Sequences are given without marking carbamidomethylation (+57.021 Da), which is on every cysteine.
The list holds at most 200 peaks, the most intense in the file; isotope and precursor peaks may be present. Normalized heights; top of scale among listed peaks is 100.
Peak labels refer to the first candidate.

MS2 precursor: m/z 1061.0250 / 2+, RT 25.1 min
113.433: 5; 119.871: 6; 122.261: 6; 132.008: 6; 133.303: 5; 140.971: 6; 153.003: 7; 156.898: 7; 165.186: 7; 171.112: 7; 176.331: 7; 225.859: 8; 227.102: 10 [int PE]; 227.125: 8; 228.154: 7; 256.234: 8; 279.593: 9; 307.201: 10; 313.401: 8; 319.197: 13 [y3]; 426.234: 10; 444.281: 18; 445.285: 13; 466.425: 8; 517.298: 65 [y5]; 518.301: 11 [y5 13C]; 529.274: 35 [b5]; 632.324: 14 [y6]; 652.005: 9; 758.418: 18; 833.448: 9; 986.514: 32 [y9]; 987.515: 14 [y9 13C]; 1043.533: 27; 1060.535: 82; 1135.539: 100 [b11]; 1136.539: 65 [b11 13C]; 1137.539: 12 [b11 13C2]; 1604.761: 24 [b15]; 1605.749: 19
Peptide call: GTRVDGVYTADPEKDPTATK
ID confidence: good
Modifications: none; Elemental formula: C90H145N25O34; Monoisotopic mass: 2120.0386 Da; Precursor mass error: -1.5 ppm; Explained intensity: 54%; Cleavages seen: 5 of 19; Source protein: Uridylate kinase (pyrH, A0A2D3LJI7); Residues: 159-178; Protein's organism: Prevotella intermedia; Neutral mass: 2120.035 Da; Stretches of unproven order: G1-D5, G6-D11, P12-K14, P16-T17, A18-K20

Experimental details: The sample was taken from Prevotella intermedia ATCC 25611 = DSM 20706. Sample details: strain: ATCC 25611; medium: brain-heart infusion and tryptic soy broth with hemin, vitamin K and cysteine; time: 24 h growth. For digestion, trypsin was used. Note that the instrument was Orbitrap Fusion Lumos.